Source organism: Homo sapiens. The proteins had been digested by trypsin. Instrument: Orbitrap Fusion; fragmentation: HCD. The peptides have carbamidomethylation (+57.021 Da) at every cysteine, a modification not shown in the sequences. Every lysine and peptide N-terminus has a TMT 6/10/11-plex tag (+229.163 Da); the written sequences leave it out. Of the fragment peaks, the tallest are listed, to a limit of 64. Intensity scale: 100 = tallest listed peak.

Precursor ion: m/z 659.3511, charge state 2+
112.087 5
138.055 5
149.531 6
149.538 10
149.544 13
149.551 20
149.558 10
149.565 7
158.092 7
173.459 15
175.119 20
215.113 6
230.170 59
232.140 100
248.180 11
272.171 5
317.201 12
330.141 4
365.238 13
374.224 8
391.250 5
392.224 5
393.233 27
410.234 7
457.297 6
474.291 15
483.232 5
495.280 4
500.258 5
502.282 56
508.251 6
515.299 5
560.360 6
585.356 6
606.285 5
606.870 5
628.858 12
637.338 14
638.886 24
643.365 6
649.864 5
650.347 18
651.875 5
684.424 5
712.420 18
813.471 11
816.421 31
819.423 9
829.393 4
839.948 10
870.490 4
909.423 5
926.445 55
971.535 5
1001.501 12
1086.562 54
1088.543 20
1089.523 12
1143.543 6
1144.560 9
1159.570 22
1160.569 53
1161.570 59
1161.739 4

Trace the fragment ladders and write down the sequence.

For precursor m/z 659.3511 and charge 2+: neutral mass 1316.688 Da.

y series, C-terminal residue first, counted from water plus a proton (19.018):
y1 175.119: +156.101 = R
y2 232.140: +57.021 = G
y? 606.285: +374.145 = a stretch that the mass alone does not identify
y? 816.421: +210.136 = a mass that would fit L/I + P
y? 1001.501: +185.080 = a mass that would fit A + N, or G + Q
Going from the last y ion to the whole peptide (MH+): 316.19 = S with the terminal +229.16

For the b series, read from the N-terminus and start from a proton (1.007):
b1 317.201: +316.194 = S with the terminal +229.16
b2 374.224: +57.023 = G
b3 502.282: +128.058 = Q
b5 712.420: +210.138 = a mass that would fit L/I + P
b6 813.471: +101.051 = T
b7 870.490: +57.019 = G
b8 971.535: +101.045 = T
b9 1086.562: +115.027 = a mass that would fit D
Gap between the last b ion and the whole peptide (MH+, less water): 213.12 = a mass that would fit G + R, or N + V

These singly charged ions give only part of the sequence: SGQ[gap 210.138]TGT[gap 115.027]GR.

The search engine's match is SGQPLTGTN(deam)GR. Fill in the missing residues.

- PL: calculated 210.137, observed 210.138
- N(deam): calculated 115.027, observed 115.027
The whole peptide comes to 1316.689 Da, against 1316.688 measured.

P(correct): 0.99
Assignments:
- y1, 175.12
- y2, 232.14
- y6, 606.29
- y8, 816.42
- y10, 1001.50
- b1, 317.20
- b2, 374.22
- b3, 502.28
- b5, 712.42
- b6, 813.47
- b7, 870.49
- b8, 971.54
- b9, 1086.56
- y1-NH3, 158.09
- y2-NH3, 215.11
- y3-NH3, 330.14
- a3, 474.29
- a5, 684.42
- p-H2O²⁺, 650.35
- imm. R-NH3, 112.09
- cleaved tag, 230.17